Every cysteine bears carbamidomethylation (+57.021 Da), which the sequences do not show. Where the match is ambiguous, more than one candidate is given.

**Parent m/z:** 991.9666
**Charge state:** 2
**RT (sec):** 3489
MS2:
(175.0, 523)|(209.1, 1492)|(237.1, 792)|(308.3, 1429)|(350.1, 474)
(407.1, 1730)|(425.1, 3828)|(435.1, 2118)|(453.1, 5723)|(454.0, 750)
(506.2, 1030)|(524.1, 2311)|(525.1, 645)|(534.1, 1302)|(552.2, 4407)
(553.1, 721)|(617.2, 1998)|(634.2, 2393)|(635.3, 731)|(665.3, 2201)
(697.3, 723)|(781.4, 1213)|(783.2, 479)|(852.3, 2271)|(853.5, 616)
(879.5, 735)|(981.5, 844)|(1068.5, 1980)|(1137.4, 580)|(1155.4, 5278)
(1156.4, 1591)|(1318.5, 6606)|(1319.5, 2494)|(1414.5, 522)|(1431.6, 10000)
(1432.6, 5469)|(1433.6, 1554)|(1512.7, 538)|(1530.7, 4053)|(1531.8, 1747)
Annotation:
175.0	y1 +R
634.2	y5
781.4	y6 +F
852.3	y7 +A
981.5	y8 +E
1068.5	y9 +S
1155.4	y10 +S
1318.5	y11 +Y
1431.6	y12 +L
1530.7	y13 +V
453.1	b4
552.2	b5 +V
665.3	b6 +L
617.2	y5-NH3
1137.4	y10-H2O
1414.5	y12-NH3
1512.7	y13-H2O
435.1	b4-H2O
534.1	b5-H2O
425.1	a4
524.1	a5
454.0	b4 isotope
553.1	b5 isotope
635.3	y5 isotope
853.5	y7 isotope
1156.4	y10 isotope
1319.5	y11 isotope
1432.6	y12 isotope
1531.8	y13 isotope
Rank 1: EDAHVLYSSEAFPTNFR [very high, 99%]
Error: +0.8 ppm | Share of listed intensity explained: 87% | Backbone bonds with an ion: 10 of 16 | Order taken from the database: E1-H4, P13-F16

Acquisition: The digest was prepared with trypsin. Fragmentation type: HCD. Low-resolution MS/MS; allow 0.5 m/z on fragment masses.